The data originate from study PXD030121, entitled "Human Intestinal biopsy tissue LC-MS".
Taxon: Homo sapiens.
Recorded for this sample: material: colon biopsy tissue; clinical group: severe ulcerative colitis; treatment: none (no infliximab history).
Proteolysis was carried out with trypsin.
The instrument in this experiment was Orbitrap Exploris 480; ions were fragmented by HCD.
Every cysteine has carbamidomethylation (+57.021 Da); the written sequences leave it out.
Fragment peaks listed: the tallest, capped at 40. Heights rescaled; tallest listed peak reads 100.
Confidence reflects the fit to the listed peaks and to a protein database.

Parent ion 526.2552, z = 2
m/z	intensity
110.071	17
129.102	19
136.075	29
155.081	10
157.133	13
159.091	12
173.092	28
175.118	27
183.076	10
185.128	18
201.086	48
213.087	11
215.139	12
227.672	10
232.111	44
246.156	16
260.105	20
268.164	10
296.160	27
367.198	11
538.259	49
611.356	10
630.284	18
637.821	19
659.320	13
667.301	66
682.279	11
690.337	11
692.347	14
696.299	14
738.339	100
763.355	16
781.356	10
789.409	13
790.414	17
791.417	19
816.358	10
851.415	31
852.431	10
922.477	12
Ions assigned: y(1) +R at 175.118; y(2) +A at 246.156; y(4) +YE at 538.259; y(5) +E at 667.301; y(6) +A at 738.339; y(7) +L at 851.415; b(2) +EA at 201.086; b(2)-H2O at 183.076; b(3)-H2O at 296.160; b(4)-H2O at 367.198; a(2) at 173.092; internal AL-CO at 157.133; internal AL at 185.128; imm Y at 136.075
Match: EALAEYEAR
Posterior probability: 99%
Modifications: none | Calculated mass: 1050.4982 Da | Mass error: -2.2 ppm | Bonds covered: 6 of 8 | Source protein: 1-phosphatidylinositol 4,5-bisphosphate phosphodiesterase beta-2 (PLCB2, Q00722) | Location: 1122-1130 | Protein's organism: Homo sapiens | Order not shown by the fragments: E1-A2, Y6-E7